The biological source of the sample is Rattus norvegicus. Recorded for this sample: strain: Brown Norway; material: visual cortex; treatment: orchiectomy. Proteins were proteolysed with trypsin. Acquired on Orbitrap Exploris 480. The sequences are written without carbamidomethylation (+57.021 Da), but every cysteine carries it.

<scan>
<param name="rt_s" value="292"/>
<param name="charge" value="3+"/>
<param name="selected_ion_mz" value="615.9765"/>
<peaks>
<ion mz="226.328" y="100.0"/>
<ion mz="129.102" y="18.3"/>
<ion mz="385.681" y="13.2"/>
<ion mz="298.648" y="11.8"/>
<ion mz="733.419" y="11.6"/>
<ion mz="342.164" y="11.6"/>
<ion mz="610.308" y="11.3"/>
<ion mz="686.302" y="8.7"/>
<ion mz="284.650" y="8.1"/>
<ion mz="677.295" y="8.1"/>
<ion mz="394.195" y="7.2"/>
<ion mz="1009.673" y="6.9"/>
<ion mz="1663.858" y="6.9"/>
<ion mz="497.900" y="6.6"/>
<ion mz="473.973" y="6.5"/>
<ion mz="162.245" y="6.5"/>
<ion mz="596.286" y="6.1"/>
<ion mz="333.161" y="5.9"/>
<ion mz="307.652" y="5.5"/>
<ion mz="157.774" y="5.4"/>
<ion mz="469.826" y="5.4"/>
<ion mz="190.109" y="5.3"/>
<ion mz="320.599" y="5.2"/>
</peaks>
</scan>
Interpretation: GRASSHSSQSQGGGSVTKK, probability 0.90
Modified residues: none
Monoisotopic mass: 1844.9089 Da
Precursor mass error: -0.7 ppm
Explained intensity: 34%
Cleavages seen: 5 of 18
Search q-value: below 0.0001
Fragment annotation: 129.102 [y1-H2O], 298.648 [b6++], 333.161 [b7-H2O++], 342.164 [b7++], 385.681 [b8++], 596.286 [b6], 677.295 [b15-H2O++], 686.302 [b15++], 733.419 [y8]